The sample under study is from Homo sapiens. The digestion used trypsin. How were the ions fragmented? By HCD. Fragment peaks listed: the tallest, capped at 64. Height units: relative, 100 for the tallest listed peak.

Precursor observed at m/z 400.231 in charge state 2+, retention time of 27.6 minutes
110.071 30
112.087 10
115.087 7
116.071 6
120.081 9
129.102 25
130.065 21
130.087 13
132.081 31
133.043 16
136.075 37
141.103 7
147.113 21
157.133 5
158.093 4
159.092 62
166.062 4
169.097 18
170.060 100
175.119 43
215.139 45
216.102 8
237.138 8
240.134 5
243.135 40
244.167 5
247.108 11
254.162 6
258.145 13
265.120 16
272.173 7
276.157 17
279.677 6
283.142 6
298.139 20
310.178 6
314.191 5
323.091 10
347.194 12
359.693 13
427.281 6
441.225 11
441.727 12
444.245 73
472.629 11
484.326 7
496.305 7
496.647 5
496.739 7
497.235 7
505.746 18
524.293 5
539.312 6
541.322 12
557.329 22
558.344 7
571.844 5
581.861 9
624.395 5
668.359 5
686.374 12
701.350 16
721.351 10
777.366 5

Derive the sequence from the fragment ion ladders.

The uncharged mass of the precursor at m/z 400.231 (2+) is 798.447 Da.

y ladder, read from the C-terminal end, beginning with water plus a proton (19.018):
y1 147.113: +128.095 = K
y2 276.157: +129.044 = E
y3 347.194: +71.037 = A
y4 444.245: +97.051 = P
y5 557.329: +113.084 = L/I
y6 686.374: +129.045 = E
MH+ exceeds the last y ion by 113.08, corresponding to L/I

The peptide comes out as IEIPAEK, calculated mass 798.449 Da. Telling L from I takes more than these masses.

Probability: 99%
Peak labels:
m/z 129.10: y1-H2O
m/z 130.09: y1-NH3
m/z 147.11: y1
m/z 215.14: a2
m/z 243.14: b2
m/z 258.15: y2-H2O
m/z 276.16: y2
m/z 298.14: internal-PAE
m/z 347.19: y3
m/z 444.25: y4
m/z 539.31: y5-H2O
m/z 557.33: y5
m/z 668.36: y6-H2O
m/z 686.37: y6